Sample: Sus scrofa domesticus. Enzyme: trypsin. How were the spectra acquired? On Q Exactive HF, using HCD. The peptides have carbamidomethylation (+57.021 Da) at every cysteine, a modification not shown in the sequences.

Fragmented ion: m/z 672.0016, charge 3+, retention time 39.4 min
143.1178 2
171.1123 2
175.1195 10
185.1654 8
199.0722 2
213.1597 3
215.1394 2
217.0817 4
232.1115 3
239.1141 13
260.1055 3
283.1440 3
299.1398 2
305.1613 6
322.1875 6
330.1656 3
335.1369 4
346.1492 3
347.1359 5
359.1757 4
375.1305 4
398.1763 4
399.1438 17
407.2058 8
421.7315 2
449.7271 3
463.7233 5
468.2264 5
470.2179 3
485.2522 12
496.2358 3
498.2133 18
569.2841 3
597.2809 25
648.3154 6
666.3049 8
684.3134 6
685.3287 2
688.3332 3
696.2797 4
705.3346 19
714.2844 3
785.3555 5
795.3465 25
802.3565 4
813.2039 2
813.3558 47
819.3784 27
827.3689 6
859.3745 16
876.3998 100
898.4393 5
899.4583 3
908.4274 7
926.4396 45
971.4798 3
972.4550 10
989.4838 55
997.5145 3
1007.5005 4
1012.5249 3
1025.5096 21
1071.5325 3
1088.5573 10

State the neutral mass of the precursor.
2012.983 Da; that is (m/z − 1.00728) times 3.

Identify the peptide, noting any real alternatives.
THCVVSELVIGNGYYFR
Reliability: 99%

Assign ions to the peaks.
143.1178	IG-CO internal
171.1123	IG internal
175.1195	y1
185.1654	LV-CO internal
199.0722	SE-H2O internal
213.1597	LV internal
217.0817	SE internal
232.1115	CV-CO internal
239.1141	b2
260.1055	CV internal
305.1613	y2-NH3
322.1875	y2
330.1656	SEL internal
335.1369	NGY internal
359.1757	CVV internal
398.1763	b7-H2O^2
399.1438	b3
463.7233	b8^2
468.2264	y3-NH3
470.2179	a4
485.2522	y3
496.2358	HCVV internal
498.2133	b4
569.2841	a5
597.2809	b5
648.3154	y4
666.3049	b6-H2O
684.3134	b6
705.3346	y5
785.3555	a7
795.3465	b7-H2O
802.3565	y6-NH3
813.3558	b7
819.3784	y6
859.3745	y7-NH3
876.3998	y7
898.4393	a8
908.4274	b8-H2O
926.4396	b8
972.4550	y8-NH3
989.4838	y8
997.5145	a9
1007.5005	b9-H2O
1025.5096	b9
1071.5325	y9-NH3
1088.5573	y9

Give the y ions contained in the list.
y1, y2, y3, y4, y5, y6, y7, y8 and y9.